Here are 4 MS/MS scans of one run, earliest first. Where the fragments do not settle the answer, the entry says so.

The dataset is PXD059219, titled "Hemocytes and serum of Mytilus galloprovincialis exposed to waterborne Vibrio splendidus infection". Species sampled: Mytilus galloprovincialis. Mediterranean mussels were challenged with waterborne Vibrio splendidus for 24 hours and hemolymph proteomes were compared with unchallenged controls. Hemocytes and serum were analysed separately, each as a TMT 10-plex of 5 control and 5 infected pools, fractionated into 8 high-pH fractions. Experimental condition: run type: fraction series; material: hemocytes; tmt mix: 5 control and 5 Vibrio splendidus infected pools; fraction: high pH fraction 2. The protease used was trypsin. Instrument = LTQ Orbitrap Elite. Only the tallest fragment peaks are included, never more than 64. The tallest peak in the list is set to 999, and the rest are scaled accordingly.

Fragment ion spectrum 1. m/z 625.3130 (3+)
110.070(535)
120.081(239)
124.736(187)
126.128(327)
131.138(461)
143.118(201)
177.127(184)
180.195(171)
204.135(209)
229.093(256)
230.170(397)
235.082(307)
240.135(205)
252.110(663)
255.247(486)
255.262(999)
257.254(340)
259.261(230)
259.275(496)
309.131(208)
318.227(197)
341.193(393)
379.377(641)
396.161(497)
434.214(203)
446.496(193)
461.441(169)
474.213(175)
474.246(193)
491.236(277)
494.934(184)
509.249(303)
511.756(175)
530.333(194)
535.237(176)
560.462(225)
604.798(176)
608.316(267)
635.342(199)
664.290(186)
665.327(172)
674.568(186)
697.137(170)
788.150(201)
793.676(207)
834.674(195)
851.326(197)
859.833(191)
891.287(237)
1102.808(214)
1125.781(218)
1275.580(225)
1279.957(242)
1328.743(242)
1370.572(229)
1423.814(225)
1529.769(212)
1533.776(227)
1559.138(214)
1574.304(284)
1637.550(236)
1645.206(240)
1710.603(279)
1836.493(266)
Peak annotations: H immonium (110.070), y2+ (204.135), b2-NH3+ (235.082), b2+ (252.110), b3+ (309.131), y3+ (341.193), b4+ (396.161), b5-H2O+ (491.236), b5+ (509.249), b6+ (608.316)
Candidate peptides: {"NHGSLVGDGIINNNQHGK": "90%"}
Monoisotopic mass: 1872.9191 Da; Matched intensity: 21%; Residues whose order the peaks leave open: N1-H2, G7-Q15, G17-K18

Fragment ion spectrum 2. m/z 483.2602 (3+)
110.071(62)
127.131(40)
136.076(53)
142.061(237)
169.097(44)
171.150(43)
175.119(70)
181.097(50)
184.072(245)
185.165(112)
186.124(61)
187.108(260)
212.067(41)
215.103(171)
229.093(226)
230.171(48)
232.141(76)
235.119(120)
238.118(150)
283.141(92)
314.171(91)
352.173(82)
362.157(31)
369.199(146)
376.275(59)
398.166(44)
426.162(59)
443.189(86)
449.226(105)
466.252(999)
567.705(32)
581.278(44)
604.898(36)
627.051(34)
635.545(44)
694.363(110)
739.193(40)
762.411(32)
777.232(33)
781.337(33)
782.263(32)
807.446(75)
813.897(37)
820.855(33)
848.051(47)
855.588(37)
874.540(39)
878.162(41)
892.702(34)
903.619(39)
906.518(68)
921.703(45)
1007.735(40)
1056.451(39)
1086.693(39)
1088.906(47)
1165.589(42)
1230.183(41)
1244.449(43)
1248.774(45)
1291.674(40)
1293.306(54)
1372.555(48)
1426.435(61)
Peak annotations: H immonium (110.071), y1+ (175.119), internal VD-CO (187.108), b2-NH3+ (212.067), internal VD (215.103), b2+ (229.093), y2+ (232.141), internal PH (235.119), internal VDV (314.171), y3-NH3+ (352.173), y3+ (369.199), b4-NH3+ (426.162), b4+ (443.189), y4-NH3+ (449.226), y4+ (466.252), y5+ (581.278), y6+ (694.363), y7+ (807.446), y8+ (906.518)
Candidate peptides: {"(cam)-GNVDVVILDPHGR": "70%"}

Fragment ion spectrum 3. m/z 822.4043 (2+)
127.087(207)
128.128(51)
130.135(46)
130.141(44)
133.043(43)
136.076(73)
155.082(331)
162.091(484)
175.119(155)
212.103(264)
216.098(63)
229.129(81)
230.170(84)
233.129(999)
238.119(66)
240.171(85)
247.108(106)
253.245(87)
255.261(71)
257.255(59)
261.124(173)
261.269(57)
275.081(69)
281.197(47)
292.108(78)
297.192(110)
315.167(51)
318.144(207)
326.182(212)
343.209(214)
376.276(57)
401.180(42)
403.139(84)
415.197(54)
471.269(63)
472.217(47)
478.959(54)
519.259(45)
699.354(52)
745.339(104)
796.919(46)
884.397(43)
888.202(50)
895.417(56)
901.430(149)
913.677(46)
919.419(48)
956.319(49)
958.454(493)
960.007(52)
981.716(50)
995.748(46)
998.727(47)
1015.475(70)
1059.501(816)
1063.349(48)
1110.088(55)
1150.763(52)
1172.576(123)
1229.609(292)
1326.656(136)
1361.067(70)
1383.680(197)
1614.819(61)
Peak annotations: internal GP-CO (127.087), C(cam) immonium (133.043), Y immonium (136.076), internal GP (155.082), y1+ (175.119), internal GPG (212.103), internal TGG (216.098), y2-NH3+ (229.129), a2+ (233.129), b2+ (261.124), internal C(cam)N (275.081), internal TGGV (315.167), b3+ (318.144), y3-NH3+ (326.182), y3+ (343.209), internal C(cam)NQ (403.139), b4+ (415.197), y4+ (471.269), b5+ (472.217), y6+ (745.339), y8-NH3+ (884.397), y8+ (901.430), y9+ (958.454), b11+ (1059.501), y11+ (1172.576), y12+ (1229.609), y13+ (1326.656), y14+ (1383.680)
Candidate peptides: {"(+26)-AYGPGLTGGVC(cam)NQPAR": "85%"}
Monoisotopic mass: 1642.7886 Da; Matched intensity: 69%; Residues whose order the peaks leave open: A1-Y2, L6-T7, G9-V10, P14-A15

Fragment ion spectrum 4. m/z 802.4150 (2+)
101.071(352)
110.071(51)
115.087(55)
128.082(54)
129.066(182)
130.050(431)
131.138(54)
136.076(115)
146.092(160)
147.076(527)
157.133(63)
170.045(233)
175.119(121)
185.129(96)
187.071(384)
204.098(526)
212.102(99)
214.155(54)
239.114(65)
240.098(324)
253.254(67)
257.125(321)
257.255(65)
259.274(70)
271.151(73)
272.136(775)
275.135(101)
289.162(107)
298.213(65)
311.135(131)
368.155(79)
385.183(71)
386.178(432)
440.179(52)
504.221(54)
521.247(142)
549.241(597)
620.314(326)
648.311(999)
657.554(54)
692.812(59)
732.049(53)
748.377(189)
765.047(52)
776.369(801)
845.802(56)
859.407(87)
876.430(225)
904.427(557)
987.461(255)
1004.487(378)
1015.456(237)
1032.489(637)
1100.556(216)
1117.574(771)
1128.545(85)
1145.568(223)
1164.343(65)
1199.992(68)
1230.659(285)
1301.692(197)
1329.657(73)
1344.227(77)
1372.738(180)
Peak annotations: Q immonium (101.071), y1-H2O+ (129.066), y1-NH3+ (130.050), Y immonium (136.076), y1+ (147.076), internal LA-CO (157.133), internal LA (185.129), y2-NH3+ (187.071), y2+ (204.098), y3-H2O+ (257.125), b2+ (271.151), y3+ (275.135), internal LLA (298.213), internal QQQ (385.183), b3+ (386.178), a4+ (521.247), b4+ (549.241), a5+ (620.314), b5+ (648.311), a6+ (748.377), b6+ (776.369), a7+ (876.430), b7+ (904.427), a8+ (1004.487), b8-NH3+ (1015.456), b8+ (1032.489), a9+ (1117.574), b9-NH3+ (1128.545), b9+ (1145.568)
Candidate peptides: {"RNN(deam)YVQQQLLAAGQ": "65%", "RN(deam)NYVQQQLLAAGQ": "35%"}